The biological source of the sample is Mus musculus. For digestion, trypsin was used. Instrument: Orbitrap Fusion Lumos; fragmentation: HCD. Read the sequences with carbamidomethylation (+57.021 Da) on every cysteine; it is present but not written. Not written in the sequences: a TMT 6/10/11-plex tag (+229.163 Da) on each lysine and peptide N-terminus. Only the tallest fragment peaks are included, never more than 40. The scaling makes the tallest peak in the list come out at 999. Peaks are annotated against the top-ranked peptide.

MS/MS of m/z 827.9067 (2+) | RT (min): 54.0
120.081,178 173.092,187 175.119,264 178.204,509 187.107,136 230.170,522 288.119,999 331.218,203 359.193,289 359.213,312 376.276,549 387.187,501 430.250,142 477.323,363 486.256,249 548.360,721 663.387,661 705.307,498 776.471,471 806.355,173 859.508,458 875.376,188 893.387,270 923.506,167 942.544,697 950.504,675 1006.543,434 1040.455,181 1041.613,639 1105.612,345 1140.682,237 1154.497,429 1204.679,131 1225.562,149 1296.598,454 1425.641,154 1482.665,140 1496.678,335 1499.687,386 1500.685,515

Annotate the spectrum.
imm F (120.081) | y1+ (175.119) | whole tag (230.170) | a1+ (331.218) | b1+ (359.213) | b2+ (430.250) | b4+ (705.307) | b5+ (806.355) | b6-H2O+ (875.376) | b6+ (893.387) | y8+ (950.504) | b7+ (1040.455) | b8+ (1154.497) | y10+ (1225.562) | y11+ (1296.598)

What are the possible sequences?
1) EACDTSFNVNLR (99%)